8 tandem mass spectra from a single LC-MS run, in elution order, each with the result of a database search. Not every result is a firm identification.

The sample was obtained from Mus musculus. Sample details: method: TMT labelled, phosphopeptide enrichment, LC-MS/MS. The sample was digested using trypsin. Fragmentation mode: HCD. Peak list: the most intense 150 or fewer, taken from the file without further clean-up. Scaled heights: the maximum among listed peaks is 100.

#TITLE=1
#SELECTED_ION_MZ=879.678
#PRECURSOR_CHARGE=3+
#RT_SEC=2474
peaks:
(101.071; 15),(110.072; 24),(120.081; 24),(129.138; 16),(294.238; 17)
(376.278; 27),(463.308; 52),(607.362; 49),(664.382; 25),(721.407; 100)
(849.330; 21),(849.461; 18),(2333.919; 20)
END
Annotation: 376.278 y1; 463.308 y2; 607.362 y4; 664.382 y5; 721.407 y6; 849.461 y7; 849.330 b8-CH4SO; 101.071 Q immonium; 110.072 H immonium; 120.081 F immonium; 129.138 tag reporter
Leading candidate: (+42.01)-M(+15.99)HGHGGYDS(+79.97)DFSDDEQGGGSSK(+229.16), tentative; or (+42.01)-M(+15.99)HGHGGYDSDFS(+79.97)DDEQGGGSSK(+229.16), speculative; or (+42.01)-M(+15.99)HGHGGY(+79.97)DSDFSDDEQGGGSSK(+229.16), speculative
Protein match: Protein FRA10AC1 homolog (Fra10ac1, Q8BP78) | Position in protein: 1-22

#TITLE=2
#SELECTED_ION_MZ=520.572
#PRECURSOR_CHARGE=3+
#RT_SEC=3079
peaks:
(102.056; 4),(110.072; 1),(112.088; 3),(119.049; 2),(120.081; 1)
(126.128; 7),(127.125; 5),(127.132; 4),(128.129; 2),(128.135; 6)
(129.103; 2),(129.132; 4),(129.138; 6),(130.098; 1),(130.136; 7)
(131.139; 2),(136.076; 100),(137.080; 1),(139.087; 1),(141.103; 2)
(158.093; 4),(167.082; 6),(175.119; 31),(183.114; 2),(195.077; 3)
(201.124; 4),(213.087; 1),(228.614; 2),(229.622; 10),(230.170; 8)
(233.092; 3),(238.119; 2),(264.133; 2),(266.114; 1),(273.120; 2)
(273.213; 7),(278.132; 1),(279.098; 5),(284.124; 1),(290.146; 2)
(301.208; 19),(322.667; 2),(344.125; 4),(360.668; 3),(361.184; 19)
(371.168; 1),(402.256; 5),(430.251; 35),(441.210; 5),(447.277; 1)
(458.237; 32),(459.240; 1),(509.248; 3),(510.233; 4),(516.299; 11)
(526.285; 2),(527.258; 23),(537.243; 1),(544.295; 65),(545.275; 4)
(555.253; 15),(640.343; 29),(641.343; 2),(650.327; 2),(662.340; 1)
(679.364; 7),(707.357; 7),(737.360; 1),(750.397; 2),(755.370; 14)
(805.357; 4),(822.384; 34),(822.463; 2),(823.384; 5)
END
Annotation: 175.119 y1; 290.146 y2; 361.184 y3; 458.237 y4; 229.622 y4^2; 301.208 b1; 430.251 b2; 544.295 b3; 707.357 b4; 822.384 b5; 158.093 y1-NH3; 273.120 y2-NH3; 441.210 y4-NH3; 264.133 y5-H3PO4^2; 640.343 y6-H3PO4; 755.370 y7-H3PO4; 526.285 b3-H2O; 805.357 b5-NH3; 273.213 a1; 402.256 a2; 516.299 a3; 679.364 a4; 279.098 int YD; 284.124 int PAD; 102.056 E immonium; 112.088 R-NH3 immonium; 136.076 Y immonium; 230.170 whole tag; 126.128 tag reporter; 127.125 tag reporter; 127.132 tag reporter; 128.129 tag reporter; 128.135 tag reporter; 129.132 tag reporter; 129.138 tag reporter; 130.136 tag reporter; 131.139 tag reporter; 137.080 Y immonium+i; 459.240 y4+i; 641.343 y6-H3PO4+i; 823.384 b5+i
Leading candidate: (+229.16)-AENYDIS(+79.97)PADR, firm
Mods: a TMT 6/10/11-plex tag on the N-terminus and phosphorylation on S7 | Backbone bonds with an ion: 9 of 10 | Protein match: Ubiquitin-like modifier-activating enzyme 1 (Uba1, Q02053) | Position in protein: 870-880

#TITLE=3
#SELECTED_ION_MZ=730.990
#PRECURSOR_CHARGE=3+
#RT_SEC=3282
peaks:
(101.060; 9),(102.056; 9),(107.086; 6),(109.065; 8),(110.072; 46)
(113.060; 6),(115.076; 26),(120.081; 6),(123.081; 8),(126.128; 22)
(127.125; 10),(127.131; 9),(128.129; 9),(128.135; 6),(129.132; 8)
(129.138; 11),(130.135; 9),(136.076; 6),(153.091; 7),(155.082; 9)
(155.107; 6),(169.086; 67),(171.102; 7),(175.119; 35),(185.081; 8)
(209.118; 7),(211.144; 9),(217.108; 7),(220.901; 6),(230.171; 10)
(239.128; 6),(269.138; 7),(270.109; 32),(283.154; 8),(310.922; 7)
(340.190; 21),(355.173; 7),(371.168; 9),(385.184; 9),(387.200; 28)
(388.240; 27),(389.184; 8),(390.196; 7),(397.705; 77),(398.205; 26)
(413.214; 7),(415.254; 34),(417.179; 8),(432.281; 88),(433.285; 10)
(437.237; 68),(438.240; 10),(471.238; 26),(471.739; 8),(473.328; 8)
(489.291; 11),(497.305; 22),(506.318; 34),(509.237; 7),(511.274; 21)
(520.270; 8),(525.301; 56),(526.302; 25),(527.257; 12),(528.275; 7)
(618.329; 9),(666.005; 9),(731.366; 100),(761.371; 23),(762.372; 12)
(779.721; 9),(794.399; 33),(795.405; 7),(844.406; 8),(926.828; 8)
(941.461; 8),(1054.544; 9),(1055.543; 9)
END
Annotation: 175.119 y1; 387.200 y3; 388.240 b2; 525.301 b3; 340.190 b5^2; 794.399 b6; 397.705 b6^2; 941.461 b7; 471.238 b7^2; 527.257 y5-H3PO4; 761.371 y7-H3PO4; 497.305 a3; 270.109 int PGD; 417.179 int PGDF; 110.072 H immonium; 120.081 F immonium; 230.171 whole tag; 126.128 tag reporter; 127.125 tag reporter; 127.131 tag reporter; 128.129 tag reporter; 128.135 tag reporter; 129.132 tag reporter; 129.138 tag reporter; 130.135 tag reporter; 398.205 b6^2+i; 471.739 b7^2+i; 526.302 b3+i; 762.372 y7-H3PO4+i; 795.405 b6+i
Leading candidate: (+229.16)-ASHPGDFPLT(+79.97)PHAS(+79.97)PDR, firm
Mods: a TMT 6/10/11-plex tag on the N-terminus, phosphorylation on T10 and phosphorylation on S14 | Backbone bonds with an ion: 7 of 16 | Protein match: Semaphorin-6B (Sema6b, O54951) | Position in protein: 783-799

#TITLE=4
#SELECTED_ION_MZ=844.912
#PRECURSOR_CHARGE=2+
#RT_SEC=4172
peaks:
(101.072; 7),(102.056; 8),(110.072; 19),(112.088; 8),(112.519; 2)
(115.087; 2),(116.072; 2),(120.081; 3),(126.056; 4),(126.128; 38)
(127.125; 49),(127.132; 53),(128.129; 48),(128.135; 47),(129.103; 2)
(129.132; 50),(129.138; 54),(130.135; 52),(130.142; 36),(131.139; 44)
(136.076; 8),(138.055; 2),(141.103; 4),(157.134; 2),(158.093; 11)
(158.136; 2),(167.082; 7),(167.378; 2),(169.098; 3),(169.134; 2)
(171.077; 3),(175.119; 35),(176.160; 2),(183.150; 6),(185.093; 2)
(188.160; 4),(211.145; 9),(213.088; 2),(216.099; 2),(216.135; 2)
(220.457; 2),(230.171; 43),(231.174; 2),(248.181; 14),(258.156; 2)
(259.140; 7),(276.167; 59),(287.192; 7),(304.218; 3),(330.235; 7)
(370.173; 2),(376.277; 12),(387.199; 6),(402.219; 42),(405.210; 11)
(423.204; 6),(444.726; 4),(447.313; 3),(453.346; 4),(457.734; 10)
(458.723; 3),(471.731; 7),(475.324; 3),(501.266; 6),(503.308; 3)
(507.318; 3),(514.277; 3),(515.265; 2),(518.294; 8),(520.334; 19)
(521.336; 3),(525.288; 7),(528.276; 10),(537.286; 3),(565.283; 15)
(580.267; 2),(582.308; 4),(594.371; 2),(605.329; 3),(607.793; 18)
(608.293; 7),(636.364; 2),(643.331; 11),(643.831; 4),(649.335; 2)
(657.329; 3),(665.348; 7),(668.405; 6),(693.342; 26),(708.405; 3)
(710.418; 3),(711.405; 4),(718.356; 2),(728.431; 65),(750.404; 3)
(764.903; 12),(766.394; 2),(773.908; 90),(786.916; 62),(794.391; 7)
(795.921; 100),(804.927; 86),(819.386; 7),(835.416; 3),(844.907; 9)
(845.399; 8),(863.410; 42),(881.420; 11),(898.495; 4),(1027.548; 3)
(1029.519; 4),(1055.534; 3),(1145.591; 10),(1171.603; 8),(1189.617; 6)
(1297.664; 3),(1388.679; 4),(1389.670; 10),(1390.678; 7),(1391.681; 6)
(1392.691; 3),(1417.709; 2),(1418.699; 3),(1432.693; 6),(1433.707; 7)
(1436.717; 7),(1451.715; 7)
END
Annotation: 175.119 y1; 276.167 y2; 405.210 y3; 518.294 y4; 728.431 y6; 287.192 b1; 402.219 b2; 565.283 b3; 693.342 b4; 794.391 b5; 158.093 y1-NH3; 258.156 y2-H2O; 259.140 y2-NH3; 387.199 y3-H2O; 501.266 y4-NH3; 710.418 y6-H2O; 711.405 y6-NH3; 898.495 y8-H3PO4; 1189.617 y10-H3PO4; 863.410 b6-H3PO4; 537.286 a3; 665.348 a4; 766.394 a5; 795.921 parent-H3PO4^2; 844.907 parent^2; 183.150 int PL-CO; 211.145 int PL; 101.072 Q immonium; 102.056 E immonium; 112.088 R-NH3 immonium; 136.076 Y immonium; 230.171 whole tag; 126.128 tag reporter; 127.125 tag reporter; 127.132 tag reporter; 128.129 tag reporter; 128.135 tag reporter; 129.132 tag reporter; 129.138 tag reporter; 130.135 tag reporter; 130.142 tag reporter; 131.139 tag reporter; 231.174 whole tag+i
Leading candidate: (+229.16)-GDYQTS(+79.97)PLLETR, firm
Mods: a TMT 6/10/11-plex tag on the N-terminus and phosphorylation on S6 | Backbone bonds with an ion: 10 of 11 | Protein match: Scinderin (Scin, Q60604) | Position in protein: 597-608

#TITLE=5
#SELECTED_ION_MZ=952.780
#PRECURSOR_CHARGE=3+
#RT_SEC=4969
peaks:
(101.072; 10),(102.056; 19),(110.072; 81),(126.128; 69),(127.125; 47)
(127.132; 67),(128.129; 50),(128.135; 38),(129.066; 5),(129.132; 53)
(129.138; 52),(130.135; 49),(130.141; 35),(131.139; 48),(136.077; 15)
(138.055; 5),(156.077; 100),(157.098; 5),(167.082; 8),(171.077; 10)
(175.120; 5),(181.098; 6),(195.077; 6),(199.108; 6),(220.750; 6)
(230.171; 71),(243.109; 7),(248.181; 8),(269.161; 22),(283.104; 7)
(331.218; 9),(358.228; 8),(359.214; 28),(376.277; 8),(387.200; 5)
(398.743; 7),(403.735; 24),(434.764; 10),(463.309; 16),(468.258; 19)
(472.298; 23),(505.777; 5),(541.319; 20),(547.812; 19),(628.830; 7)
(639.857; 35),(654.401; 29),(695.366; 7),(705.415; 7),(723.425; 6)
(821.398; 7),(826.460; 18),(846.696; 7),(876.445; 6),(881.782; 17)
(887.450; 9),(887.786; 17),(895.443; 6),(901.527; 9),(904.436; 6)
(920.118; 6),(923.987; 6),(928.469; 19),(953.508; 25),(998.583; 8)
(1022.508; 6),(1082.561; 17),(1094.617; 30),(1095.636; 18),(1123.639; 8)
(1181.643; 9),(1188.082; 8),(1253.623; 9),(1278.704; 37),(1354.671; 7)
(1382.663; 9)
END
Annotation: 156.077 y1; 269.161 y2; 434.764 y5^2; 1094.617 y7; 547.812 y7^2; 1181.643 y8; 1278.704 y9; 639.857 y9^2; 359.214 b1; 472.298 b2; 695.366 y10-H2O^2; 541.319 b3-H3PO4; 654.401 b4-H3PO4; 821.398 b5-H3PO4; 331.218 a1; 920.118 parent-H3PO4^3; 243.109 int NQ; 826.460 int PEK(+229.16)NQ; 101.072 Q immonium; 102.056 E immonium; 110.072 H immonium; 230.171 whole tag; 126.128 tag reporter; 127.125 tag reporter; 127.132 tag reporter; 128.129 tag reporter; 128.135 tag reporter; 129.132 tag reporter; 129.138 tag reporter; 130.135 tag reporter; 130.141 tag reporter; 131.139 tag reporter
Leading candidate: (+229.16)-ELS(+79.97)LS(+79.97)TEEGNEPSPEK(+229.16)NQLH, fair; or (+229.16)-ELS(+79.97)LST(+79.97)EEGNEPSPEK(+229.16)NQLH, speculative
Protein match: Transcription factor HIVEP2 (Hivep2, Q3UHF7) | Position in protein: 2411-2430

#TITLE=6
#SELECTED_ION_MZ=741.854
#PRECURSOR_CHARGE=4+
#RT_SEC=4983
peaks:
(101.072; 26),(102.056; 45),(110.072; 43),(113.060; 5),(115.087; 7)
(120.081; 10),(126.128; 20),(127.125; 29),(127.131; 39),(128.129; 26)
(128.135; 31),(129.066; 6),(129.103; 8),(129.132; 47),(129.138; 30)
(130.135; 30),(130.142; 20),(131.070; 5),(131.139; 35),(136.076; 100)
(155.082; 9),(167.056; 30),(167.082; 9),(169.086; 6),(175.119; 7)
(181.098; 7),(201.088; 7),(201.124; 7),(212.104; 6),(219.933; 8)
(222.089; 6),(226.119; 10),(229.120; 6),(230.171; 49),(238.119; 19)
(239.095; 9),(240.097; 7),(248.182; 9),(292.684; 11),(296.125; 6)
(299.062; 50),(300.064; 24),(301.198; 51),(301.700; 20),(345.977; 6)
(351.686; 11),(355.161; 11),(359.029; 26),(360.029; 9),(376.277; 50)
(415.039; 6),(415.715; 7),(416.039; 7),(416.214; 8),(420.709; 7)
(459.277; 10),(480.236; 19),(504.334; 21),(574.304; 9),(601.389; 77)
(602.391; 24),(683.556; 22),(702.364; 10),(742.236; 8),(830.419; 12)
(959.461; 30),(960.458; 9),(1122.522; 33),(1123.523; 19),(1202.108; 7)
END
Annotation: 376.277 y1; 504.334 y2; 601.389 y3; 301.198 y3^2; 459.277 b2; 574.304 b3; 702.364 b4; 830.419 b5; 959.461 b6; 1122.522 b7; 292.684 y3-NH3^2; 129.066 int GA; 155.082 int PG; 201.088 int AE; 201.124 int VT; 226.119 int PQ; 229.120 int EV; 355.161 int PGAE; 101.072 Q immonium; 102.056 E immonium; 136.076 Y immonium; 230.171 whole tag; 126.128 tag reporter; 127.125 tag reporter; 127.131 tag reporter; 128.129 tag reporter; 128.135 tag reporter; 129.132 tag reporter; 129.138 tag reporter; 130.135 tag reporter; 130.142 tag reporter; 131.139 tag reporter; 301.700 y3^2+i; 602.391 y3+i; 960.458 b6+i; 1123.523 b7+i
Leading candidate: (+229.16)-TQDQQEYYVTT(+79.97)PGAEVEDPQK(+229.16), tentative; or (+229.16)-TQDQQEYY(+79.97)VTTPGAEVEDPQK(+229.16), speculative; or (+229.16)-TQDQQEYYVT(+79.97)TPGAEVEDPQK(+229.16), speculative
Protein match: Ankyrin-2 (Ank2, Q8C8R3) | Position in protein: 3708-3728

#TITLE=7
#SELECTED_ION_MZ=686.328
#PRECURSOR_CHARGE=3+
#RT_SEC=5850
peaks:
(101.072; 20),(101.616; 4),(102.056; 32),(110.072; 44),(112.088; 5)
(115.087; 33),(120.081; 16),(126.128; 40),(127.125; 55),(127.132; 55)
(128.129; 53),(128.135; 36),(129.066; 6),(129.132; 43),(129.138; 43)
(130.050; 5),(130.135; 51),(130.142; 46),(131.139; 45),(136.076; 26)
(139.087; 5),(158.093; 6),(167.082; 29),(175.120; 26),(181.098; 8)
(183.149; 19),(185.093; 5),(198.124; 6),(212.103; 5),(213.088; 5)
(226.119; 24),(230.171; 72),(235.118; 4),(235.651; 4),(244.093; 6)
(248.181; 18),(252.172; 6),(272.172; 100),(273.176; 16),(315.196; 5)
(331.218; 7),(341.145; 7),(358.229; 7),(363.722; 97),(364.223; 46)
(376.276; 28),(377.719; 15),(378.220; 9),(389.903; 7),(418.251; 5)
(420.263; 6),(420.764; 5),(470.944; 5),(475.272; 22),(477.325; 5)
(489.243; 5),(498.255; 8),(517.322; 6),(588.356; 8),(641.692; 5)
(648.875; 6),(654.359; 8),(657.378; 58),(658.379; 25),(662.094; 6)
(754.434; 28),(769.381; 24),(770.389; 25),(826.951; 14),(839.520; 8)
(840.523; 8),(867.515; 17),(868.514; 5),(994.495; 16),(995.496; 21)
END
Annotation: 175.120 y1; 272.172 y2; 331.218 b1; 418.251 b2; 475.272 b3; 588.356 b4; 158.093 y1-NH3; 654.359 y6-H3PO4; 769.381 y7-H3PO4; 994.495 y9-H3PO4; 657.378 b5-H3PO4; 754.434 b6-H3PO4; 867.515 b7-H3PO4; 341.145 int PQD; 101.072 Q immonium; 102.056 E immonium; 112.088 R-NH3 immonium; 230.171 whole tag; 126.128 tag reporter; 127.125 tag reporter; 127.132 tag reporter; 128.129 tag reporter; 128.135 tag reporter; 129.132 tag reporter; 129.138 tag reporter; 130.135 tag reporter; 130.142 tag reporter; 131.139 tag reporter; 273.176 y2+i; 658.379 b5-H3PO4+i; 868.514 b7-H3PO4+i
Leading candidate: (+229.16)-TSGIS(+79.97)PLPQDGELT(+79.97)PR, firm
Mods: a TMT 6/10/11-plex tag on the N-terminus, phosphorylation on S5 and phosphorylation on T14 | Backbone bonds with an ion: 6 of 15 | Protein match: E3 ubiquitin-protein ligase RNF130 (Rnf130, Q8VEM1) | Position in protein: 359-374

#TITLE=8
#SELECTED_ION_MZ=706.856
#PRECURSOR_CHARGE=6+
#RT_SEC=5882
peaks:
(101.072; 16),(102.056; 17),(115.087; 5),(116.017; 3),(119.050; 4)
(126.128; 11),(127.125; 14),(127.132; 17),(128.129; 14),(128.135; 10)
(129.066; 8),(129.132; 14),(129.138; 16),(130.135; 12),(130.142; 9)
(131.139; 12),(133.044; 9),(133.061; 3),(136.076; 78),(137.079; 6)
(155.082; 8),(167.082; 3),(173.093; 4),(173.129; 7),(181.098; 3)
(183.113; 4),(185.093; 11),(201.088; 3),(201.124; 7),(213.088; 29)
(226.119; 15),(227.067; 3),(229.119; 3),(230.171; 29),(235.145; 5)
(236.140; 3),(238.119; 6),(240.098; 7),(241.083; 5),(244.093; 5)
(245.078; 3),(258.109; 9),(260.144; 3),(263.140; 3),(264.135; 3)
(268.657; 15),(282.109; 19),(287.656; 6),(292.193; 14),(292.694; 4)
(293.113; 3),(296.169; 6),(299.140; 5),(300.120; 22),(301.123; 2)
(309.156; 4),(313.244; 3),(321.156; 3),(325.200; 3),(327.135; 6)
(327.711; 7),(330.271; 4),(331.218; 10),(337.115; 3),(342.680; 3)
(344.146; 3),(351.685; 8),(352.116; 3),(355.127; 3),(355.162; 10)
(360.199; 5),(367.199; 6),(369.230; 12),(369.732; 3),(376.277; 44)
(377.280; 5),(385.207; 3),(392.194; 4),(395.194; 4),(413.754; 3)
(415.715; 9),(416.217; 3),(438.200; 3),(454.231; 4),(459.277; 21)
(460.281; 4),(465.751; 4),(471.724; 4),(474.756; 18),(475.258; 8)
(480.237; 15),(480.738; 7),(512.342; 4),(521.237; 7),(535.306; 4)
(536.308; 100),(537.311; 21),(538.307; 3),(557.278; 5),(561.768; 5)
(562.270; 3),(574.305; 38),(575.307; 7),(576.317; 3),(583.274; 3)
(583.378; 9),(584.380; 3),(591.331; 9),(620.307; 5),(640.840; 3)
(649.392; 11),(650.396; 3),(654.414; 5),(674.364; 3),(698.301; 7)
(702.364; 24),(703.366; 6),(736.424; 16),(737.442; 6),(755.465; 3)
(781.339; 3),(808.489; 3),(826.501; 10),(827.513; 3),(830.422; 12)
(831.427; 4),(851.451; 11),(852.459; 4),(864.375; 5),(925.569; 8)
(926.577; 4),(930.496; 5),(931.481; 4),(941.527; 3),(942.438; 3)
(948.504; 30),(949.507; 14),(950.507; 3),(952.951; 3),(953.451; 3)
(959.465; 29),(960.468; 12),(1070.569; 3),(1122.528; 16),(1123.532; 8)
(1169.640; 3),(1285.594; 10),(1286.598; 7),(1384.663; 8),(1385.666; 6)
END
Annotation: 376.277 y1; 536.308 y2; 268.657 y2^2; 649.392 y3; 325.200 y3^2; 736.424 y4; 851.451 y5; 948.504 y6; 474.756 y6^2; 331.218 b1; 459.277 b2; 574.305 b3; 702.364 b4; 830.422 b5; 959.465 b6; 1122.528 b7; 1285.594 b8; 1384.663 b9; 260.144 y2-NH3^2; 360.199 y4-NH3^2; 930.496 y6-H2O; 931.481 y6-NH3; 465.751 y6-H2O^2; 557.278 b3-NH3; 942.438 b6-NH3; 674.364 a4; 129.066 int GA; 155.082 int PG; 173.093 int AT; 173.129 int VT-CO; 183.113 int VT-H2O; 185.093 int DP-CO; 201.088 int AE; 201.124 int VT; 213.088 int DP; 226.119 int PQ; 227.067 int ED-H2O; 229.119 int EV; 235.145 int YV-CO; 240.098 int QE-H2O; 244.093 int QD; 245.078 int ED; 258.109 int QE; 263.140 int YV; 282.109 int PDS-H2O; 293.113 int EY; 299.140 int YY-CO; 300.120 int PDS; 327.135 int YY; 344.146 int VED; 355.162 int PGAE; 454.231 int PGAEV; 583.274 int PGAEVE; 583.378 int PQK(+229.16); 654.414 int PQK(+229.16)A; 755.465 int PQK(+229.16)AT; 826.501 int PQK(+229.16)ATA; 101.072 Q immonium; 102.056 E immonium; 133.044 C(cam) immonium; 136.076 Y immonium; 230.171 whole tag; 126.128 tag reporter; 127.125 tag reporter; 127.132 tag reporter; 128.129 tag reporter; 128.135 tag reporter; 129.132 tag reporter; 129.138 tag reporter; 130.135 tag reporter; 130.142 tag reporter; 131.139 tag reporter; 137.079 Y immonium+i; 301.123 int PDS+i; 377.280 y1+i; 460.281 b2+i; 475.258 y6^2+i; 537.311 y2+i; 575.307 b3+i; 584.380 int PQK(+229.16)+i; 650.396 y3+i; 703.366 b4+i; 831.427 b5+i; 852.459 y5+i; 949.507 y6+i; 950.507 y6+2i; 960.468 b6+i; 1123.532 b7+i; 1286.598 b8+i; 1385.666 b9+i
Leading candidate: (+229.16)-TQDQQEYYVTT(+79.97)PGAEVEDPQK(+229.16)ATAVPDSLC(+57.02)K(+229.16), fair; or (+229.16)-TQDQQEYYVTTPGAEVEDPQK(+229.16)AT(+79.97)AVPDSLC(+57.02)K(+229.16), speculative; or (+229.16)-TQDQQEYYVT(+79.97)TPGAEVEDPQK(+229.16)ATAVPDSLC(+57.02)K(+229.16), speculative
Protein match: Ankyrin-2 (Ank2, Q8C8R3) | Position in protein: 3708-3738